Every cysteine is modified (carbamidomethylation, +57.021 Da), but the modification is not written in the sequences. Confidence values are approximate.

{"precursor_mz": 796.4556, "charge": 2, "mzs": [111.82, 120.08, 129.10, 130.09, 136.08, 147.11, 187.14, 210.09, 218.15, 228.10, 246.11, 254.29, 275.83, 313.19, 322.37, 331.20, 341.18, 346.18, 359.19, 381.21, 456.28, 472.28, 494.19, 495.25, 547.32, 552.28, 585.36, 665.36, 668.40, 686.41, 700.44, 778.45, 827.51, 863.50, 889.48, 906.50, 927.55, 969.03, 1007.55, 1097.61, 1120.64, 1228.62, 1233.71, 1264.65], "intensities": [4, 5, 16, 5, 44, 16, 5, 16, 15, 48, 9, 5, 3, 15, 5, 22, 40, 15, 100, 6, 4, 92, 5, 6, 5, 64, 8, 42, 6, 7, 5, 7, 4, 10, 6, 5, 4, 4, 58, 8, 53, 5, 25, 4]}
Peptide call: [Carbamyl]-TTIILTQLIGNYAK, probability 90%
Modified residues: carbamylation on the N-terminus
Calculated monoisotopic mass: 1590.8981 Da
Precursor mass error: -0.9 ppm
Explained intensity: 85%
Backbone bonds with an ion: 12 of 13
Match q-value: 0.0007
Observed mass: 1590.897 Da
Residues whose order the peaks leave open: T1-T2
Peaks accounted for:
ion	m/z
y1	147.11
y2	218.15
y3	381.21
y4	495.25
y5	552.28
y6	665.36
y7	778.45
y8	906.50
y9	1007.55
y10	1120.64
y11	1233.71
b2	246.11
b3	359.19
b4	472.28
b5	585.36
b6	686.41
b8	927.55
y1-18	129.10
y1-17	130.09
y8-17	889.48
b2-18	228.10
b3-18	341.18
b6-18	668.40
a3	331.20
ILTQ internal	456.28
Imm-Y	136.08

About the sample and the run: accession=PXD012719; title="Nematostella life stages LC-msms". This sample is of Nematostella vectensis origin. The proteins were cleaved with trypsin. Recorded on Q Exactive. Processing: isotope clusters collapsed and converted to charge 1; other peaks left as measured.